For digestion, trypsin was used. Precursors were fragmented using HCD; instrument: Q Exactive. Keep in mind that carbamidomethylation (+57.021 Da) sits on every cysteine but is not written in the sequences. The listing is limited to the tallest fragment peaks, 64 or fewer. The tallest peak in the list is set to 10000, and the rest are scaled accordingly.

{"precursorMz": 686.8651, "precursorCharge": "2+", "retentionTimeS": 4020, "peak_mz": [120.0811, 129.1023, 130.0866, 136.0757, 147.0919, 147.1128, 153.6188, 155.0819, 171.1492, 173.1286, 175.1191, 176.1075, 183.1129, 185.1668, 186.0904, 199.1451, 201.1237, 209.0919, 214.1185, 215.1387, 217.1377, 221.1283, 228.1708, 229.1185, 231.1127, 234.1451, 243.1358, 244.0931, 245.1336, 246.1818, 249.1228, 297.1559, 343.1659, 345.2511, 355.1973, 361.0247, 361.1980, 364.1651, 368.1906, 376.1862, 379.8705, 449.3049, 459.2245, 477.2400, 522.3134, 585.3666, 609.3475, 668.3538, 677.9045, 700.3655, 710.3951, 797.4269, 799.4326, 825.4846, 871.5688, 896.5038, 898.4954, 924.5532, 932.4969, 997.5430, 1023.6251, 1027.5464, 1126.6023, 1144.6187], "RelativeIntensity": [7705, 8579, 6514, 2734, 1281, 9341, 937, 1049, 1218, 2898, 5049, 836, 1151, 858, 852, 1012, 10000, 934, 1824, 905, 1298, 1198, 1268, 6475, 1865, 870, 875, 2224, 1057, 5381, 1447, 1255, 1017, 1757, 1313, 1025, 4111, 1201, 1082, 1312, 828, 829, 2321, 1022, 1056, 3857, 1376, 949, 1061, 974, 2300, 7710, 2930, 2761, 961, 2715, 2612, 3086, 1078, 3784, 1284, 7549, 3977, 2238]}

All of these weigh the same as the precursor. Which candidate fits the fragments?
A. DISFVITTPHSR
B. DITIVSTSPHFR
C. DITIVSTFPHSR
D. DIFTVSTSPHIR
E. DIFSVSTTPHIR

DIFTVSTSPHIR, option D. The number of matched b and y ions is 3 for A, 3 for B, 3 for C, 11 for D and 6 for E.

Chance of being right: 99%
Fragment matches:
  120.0811 Imm-F
  175.1191 y1
  201.1237 a2
  229.1185 b2
  376.1862 b3
  459.2245 b4-H2O
  477.2400 b4
  522.3134 y4
  609.3475 y5
  710.3951 y6
  797.4269 y7
  896.5038 y8
  997.5430 y9
  1126.6023 y10-H2O
  1144.6187 y10